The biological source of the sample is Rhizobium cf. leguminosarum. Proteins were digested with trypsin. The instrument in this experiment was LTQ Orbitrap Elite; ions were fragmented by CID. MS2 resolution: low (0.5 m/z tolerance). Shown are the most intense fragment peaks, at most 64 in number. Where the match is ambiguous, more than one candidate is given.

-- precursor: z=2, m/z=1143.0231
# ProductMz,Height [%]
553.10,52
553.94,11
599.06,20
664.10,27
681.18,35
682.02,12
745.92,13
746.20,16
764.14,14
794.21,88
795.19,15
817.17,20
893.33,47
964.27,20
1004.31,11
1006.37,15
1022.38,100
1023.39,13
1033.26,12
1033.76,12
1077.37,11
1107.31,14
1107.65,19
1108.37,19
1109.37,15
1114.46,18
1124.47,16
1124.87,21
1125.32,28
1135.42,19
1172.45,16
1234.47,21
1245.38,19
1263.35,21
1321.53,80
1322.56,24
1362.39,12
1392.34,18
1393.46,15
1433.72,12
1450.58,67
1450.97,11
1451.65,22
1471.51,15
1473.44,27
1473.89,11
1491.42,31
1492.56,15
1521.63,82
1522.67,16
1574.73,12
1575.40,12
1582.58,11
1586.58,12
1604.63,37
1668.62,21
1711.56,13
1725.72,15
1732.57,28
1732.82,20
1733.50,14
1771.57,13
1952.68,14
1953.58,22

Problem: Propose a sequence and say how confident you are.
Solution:
- EADDEGFAESVLEVLQGYEGK [99%]

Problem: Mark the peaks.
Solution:
553.10 y5
681.18 y6 +Q
794.21 y7 +L
893.33 y8 +V
1022.38 y9 +E
1135.42 y10 +L
1234.47 y11 +V
1321.53 y12 +S
1450.58 y13 +E
1521.63 y14 +A
1668.62 y15 +F
1725.72 y16 +G
764.14 b7
964.27 b9 +AE
1263.35 b12 +SVL
1392.34 b13 +E
1491.42 b14 +V
1604.63 b15 +L
1732.57 b16 +Q
1952.68 b18 +GY
664.10 y6-NH3
1004.31 y9-H2O
599.06 b6-H2O
746.20 b7-H2O
817.17 b8-H2O
1033.26 b10-H2O
1245.38 b12-H2O
1473.44 b14-H2O
1586.58 b15-H2O
1771.57 b17-H2O
553.94 y5 13C
682.02 y6 13C
795.19 y7 13C
1023.39 y9 13C
1322.56 y12 13C
1393.46 b13 13C
1492.56 b14 13C
1522.67 y14 13C

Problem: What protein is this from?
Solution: Glycerophosphodiester phosphodiesterase (A4U53_06565, A0A179BF69, Rhizobium leguminosarum), residues 116 to 136.

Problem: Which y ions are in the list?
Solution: y5, y6, y7, y8, y9, y10, y11, y12, y13, y14, y15 and y16.

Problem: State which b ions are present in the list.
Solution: b7, b9, b12, b13, b14, b15, b16 and b18.